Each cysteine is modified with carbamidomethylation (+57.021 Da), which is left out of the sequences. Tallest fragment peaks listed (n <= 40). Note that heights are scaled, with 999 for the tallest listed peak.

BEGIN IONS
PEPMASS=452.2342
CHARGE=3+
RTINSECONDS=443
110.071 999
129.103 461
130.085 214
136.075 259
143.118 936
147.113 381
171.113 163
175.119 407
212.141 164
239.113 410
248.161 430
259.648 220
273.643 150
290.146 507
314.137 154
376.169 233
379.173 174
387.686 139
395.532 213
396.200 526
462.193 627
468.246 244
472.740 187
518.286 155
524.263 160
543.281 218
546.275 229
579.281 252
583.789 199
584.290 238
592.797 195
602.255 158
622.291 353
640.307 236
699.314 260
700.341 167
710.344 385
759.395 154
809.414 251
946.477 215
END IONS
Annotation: [(147.113, "y1"), (248.161, "y2"), (468.246, "y4"), (710.344, "y6"), (809.414, "y7"), (946.477, "y8"), (524.263, "y9++"), (592.797, "y10++"), (395.532, "y10+++"), (171.113, "b2"), (546.275, "b5"), (273.643, "b5++"), (759.395, "b7"), (472.740, "b9++"), (129.103, "y1-H2O"), (130.085, "y1-NH3"), (579.281, "y5-NH3"), (290.146, "y5-NH3++"), (396.200, "y7-H2O++"), (583.789, "y10-H2O++"), (584.290, "y10-NH3++"), (143.118, "a2"), (518.286, "a5"), (239.113, "internal HT"), (110.071, "immonium H"), (136.075, "immonium Y")]
Proposed sequence: AVHTHVNQGYTK, 99%
Molecular formula: C59H91N19O18
Calculated mass: 1353.6789 Da
Error: +1.3 ppm
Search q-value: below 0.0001
Protein match: Nipsnap homolog 3A (NIPSNAP3A, G3X6L8)
Location: 168-179
Species: Bos taurus
Observed mass: 1353.681 Da

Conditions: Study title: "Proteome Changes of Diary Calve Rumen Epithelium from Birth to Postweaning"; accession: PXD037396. The sample material stems from Bos taurus. The sample: strain: Holstein; material: rumen epithelium. Proteolysis was carried out with trypsin. Recorded with HCD fragmentation (instrument: Q Exactive HF).